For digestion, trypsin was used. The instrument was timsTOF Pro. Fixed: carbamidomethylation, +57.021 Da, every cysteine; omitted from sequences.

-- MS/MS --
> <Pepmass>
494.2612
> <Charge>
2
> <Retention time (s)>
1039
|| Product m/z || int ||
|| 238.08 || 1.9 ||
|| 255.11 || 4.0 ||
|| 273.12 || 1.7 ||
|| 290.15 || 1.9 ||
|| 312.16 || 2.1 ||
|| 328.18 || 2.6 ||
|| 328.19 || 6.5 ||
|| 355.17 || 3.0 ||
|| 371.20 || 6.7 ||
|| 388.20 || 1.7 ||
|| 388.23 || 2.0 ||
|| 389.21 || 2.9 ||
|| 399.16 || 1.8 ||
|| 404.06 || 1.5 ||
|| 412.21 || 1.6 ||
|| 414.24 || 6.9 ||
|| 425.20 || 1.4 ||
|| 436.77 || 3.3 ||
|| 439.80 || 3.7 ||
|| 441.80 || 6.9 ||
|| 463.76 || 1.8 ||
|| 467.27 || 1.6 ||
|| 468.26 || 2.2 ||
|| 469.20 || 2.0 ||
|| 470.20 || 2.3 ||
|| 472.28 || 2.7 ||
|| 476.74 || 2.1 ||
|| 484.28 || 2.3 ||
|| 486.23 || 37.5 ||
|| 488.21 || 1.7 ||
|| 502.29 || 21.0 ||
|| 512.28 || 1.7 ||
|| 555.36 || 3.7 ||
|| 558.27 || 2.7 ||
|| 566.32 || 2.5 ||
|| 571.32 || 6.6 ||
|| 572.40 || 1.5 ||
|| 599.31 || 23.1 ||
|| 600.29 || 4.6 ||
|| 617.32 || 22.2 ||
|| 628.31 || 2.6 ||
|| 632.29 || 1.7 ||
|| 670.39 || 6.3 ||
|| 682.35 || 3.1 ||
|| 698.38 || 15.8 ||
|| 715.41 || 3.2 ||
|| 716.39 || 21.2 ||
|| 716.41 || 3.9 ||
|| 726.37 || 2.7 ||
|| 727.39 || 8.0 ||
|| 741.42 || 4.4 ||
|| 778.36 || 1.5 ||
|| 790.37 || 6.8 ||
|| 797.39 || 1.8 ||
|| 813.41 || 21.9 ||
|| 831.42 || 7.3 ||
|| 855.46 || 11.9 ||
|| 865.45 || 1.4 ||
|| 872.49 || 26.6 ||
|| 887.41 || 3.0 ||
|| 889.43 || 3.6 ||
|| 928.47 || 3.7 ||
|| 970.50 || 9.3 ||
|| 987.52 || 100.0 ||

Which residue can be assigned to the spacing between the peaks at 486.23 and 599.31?
The spacing comes out at 113.08. That corresponds to leucine or isoleucine (L/I), residue mass 113.08.

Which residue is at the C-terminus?
Arginine (R)

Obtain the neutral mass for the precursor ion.
With 1.00728 as the proton mass, (m/z − 1.00728) × 2 = 986.508 Da.

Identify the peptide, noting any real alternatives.
#1 DRVDLVDR | 0.99

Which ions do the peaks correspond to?
290.15 is y(2) | 389.21 is y(3) | 502.29 is y(4) | 617.32 is y(5) | 716.39 is y(6) | 872.49 is y(7) | 371.20 is b(3) | 486.23 is b(4) | 599.31 is b(5) | 698.38 is b(6) | 813.41 is b(7) | 273.12 is y(2)-NH3 | 484.28 is y(4)-H2O | 600.29 is y(5)-NH3 | 855.46 is y(7)-NH3 | 255.11 is b(2)-NH3 | 469.20 is b(4)-NH3 | 571.32 is a(5) | 670.39 is a(6) | 987.52 is prec

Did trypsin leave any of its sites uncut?
Missed cleavages: 1; C-terminal to R2.

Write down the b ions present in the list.
b3, b4, b5, b6 and b7.

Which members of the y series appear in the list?
y2, y3, y4, y5, y6 and y7.

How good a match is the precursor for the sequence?
The calculated m/z equals 494.2645; accordingly, the error equals -6.7 ppm.